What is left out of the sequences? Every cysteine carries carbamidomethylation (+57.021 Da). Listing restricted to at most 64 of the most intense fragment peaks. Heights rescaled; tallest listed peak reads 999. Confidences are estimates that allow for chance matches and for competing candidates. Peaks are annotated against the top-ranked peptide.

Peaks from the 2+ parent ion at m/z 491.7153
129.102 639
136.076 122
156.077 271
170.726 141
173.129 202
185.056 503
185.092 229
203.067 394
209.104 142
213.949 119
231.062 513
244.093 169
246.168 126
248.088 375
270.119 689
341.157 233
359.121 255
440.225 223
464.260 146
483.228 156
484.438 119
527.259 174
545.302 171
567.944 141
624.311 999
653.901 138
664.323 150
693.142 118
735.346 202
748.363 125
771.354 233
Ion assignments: int(PS) (185.092), a2+ (203.067), int(AH) (209.104), b2+ (231.062), int(DQ) (244.093), y2+ (270.119), y3+ (341.157), b3+ (359.121), y4+ (440.225), y5+ (527.259), y6+ (624.311), y7-NH3+ (735.346)
Candidate peptides:
1) DDQPSVAHN | very strong
Mods: none
Elemental formula: C39H59N13O17
Theoretical neutral mass: 981.4152 Da
Mass error: +0.9 ppm
Explained intensity: 51%
Protein match: Longitudinals lacking protein-like isoform X1 (LOC113498135, A0A7E5VZW9)
Location: 215-223
Taxon: Trichoplusia ni
Residues the ladder does not order: H8-N9

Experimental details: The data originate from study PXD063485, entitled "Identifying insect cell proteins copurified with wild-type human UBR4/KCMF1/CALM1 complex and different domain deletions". The sample was prepared from Trichoplusia ni. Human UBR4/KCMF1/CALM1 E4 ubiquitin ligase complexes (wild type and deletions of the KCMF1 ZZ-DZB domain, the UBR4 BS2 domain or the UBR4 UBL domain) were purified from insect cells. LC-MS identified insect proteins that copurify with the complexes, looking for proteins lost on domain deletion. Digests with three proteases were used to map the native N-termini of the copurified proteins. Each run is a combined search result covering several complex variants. Experimental condition: strain: High Five cells; material: purified recombinant human UBR4/KCMF1/CALM1 complex with copurified insect proteins; extract: HisTrap affinity and size-exclusion purification. Protease: Asp-N. Fragmentation: HCD; instrument: Orbitrap Exploris 480.